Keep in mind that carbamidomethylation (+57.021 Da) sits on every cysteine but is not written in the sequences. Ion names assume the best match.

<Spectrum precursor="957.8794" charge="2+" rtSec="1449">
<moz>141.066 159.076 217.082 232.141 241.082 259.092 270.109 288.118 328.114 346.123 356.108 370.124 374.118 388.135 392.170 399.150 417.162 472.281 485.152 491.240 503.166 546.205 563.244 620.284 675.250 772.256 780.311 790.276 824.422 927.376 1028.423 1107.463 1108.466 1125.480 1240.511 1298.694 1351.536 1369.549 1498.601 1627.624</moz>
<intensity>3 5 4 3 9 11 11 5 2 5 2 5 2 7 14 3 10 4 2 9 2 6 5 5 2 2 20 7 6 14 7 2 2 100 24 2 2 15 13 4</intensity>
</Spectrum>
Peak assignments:
232.141: y2
392.170: y3
491.240: y4
620.284: y5
780.311: y6
927.376: y7
1028.423: y8
1125.480: y9
563.244: y9++
1240.511: y10
1369.549: y11
1498.601: y12
1627.624: y13
159.076: b2
288.118: b3
417.162: b4
546.205: b5
675.250: b6
790.276: b7
1107.463: y9-H2O
1108.466: y9-NH3
1351.536: y11-H2O
141.066: b2-H2O
270.109: b3-H2O
399.150: b4-H2O
772.256: b7-H2O
217.082: int SE
241.082: int EE-H2O
259.092: int EE
328.114: int SEE-H2O
346.123: int SEE
356.108: int EED-H2O
370.124: int EEE-H2O
374.118: int EED
388.135: int EEE
Candidate: ASEEEEDPTFCEVCGR
P(correct): 0.99
Alternative assignments: none in contention
PTMs: only the fixed ones
Intensity explained: 95%
Protein: PHD and RING finger domain-containing protein 1 (PHRF1, Q9P1Y6)
Observed mass: 1913.744 Da
Stretches of unproven order: A1-S2, G15-R16

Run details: The specimen is from Homo sapiens. The method of fragmentation was HCD.